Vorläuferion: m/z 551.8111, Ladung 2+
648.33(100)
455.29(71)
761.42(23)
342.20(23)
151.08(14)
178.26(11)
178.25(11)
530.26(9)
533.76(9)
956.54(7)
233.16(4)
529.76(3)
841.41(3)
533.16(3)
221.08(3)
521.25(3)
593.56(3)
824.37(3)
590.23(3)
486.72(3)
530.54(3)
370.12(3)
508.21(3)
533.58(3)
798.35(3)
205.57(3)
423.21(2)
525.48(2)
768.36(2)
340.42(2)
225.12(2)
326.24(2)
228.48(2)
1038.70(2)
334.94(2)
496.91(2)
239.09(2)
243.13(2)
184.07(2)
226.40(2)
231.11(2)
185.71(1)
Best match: [+42.0106]-SLVIPEKFQ, very likely
Mods: acetylation on the N-terminus | Monoisotopic mass: 1101.6070 Da | Backbone bonds with an ion: 4 of 8 | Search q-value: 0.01 | Protein match: Small ribosomal subunit protein uS13 (RPS18, P62269) | Taxon: Homo sapiens
Annotated peaks: b2-H2O (225.12), b2 (243.13), internal-LVI (326.24), b3 (342.20), b4 (455.29), y5 (648.33), y6 (761.42), b8 (956.54)

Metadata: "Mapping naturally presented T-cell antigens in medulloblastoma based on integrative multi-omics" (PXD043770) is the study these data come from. Origin (species): Homo sapiens. Conditions of this sample: material: brain tumor tissue; clinical group: medulloblastoma; extract: HLA class I immunoprecipitation (W6/32). No enzymatic digestion preceded the measurement of these peptides. MS instrument: Orbitrap Fusion Lumos | fragmentation: CID.